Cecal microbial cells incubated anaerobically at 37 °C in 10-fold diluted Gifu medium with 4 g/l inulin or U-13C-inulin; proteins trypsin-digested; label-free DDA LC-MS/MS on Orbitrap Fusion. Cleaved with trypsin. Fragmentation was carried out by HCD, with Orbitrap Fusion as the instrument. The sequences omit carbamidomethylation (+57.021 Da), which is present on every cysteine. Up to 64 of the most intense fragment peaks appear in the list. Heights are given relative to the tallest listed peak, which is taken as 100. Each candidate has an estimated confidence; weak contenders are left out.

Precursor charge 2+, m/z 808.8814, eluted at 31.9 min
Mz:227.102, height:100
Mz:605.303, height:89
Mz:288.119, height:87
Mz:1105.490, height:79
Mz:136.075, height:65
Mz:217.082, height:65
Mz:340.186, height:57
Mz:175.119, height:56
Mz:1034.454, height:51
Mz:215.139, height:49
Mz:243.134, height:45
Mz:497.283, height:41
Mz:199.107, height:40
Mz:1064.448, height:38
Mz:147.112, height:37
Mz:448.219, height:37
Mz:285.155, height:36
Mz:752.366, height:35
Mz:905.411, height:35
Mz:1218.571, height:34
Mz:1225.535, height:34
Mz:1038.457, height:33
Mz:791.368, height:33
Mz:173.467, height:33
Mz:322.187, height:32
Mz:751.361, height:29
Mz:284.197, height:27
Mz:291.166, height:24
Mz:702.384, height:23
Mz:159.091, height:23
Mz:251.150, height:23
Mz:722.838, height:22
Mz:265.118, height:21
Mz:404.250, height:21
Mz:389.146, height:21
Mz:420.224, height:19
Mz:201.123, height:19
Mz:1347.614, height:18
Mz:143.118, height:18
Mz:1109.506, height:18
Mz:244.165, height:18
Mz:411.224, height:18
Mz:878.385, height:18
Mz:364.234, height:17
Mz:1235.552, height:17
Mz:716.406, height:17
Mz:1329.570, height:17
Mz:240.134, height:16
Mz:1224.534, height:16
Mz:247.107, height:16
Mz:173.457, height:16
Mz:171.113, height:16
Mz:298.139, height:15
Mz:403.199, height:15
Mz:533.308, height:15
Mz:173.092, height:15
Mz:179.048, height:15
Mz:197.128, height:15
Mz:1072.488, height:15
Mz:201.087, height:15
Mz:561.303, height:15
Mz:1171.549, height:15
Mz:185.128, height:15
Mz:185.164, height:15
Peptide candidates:
- TAPEIAENGEPGEFR, probability 99%
Theoretical neutral mass: 1615.7478 Da
Mass error: +0.3 ppm
Share of listed intensity explained: 29%
Bonds covered: 11 of 14
Measured neutral mass: 1615.748 Da
Fragment assignments: 175.119 is y1, 322.187 is y2, 605.303 is y5, 791.368 is y7, 905.411 is y8, 1034.454 is y9, 1105.490 is y10, 1218.571 is y11, 1347.614 is y12, 722.838 is y13²⁺, 173.092 is b2, 1109.506 is b11, 298.139 is internal APE, 340.186 is internal PEI, 411.224 is internal APEI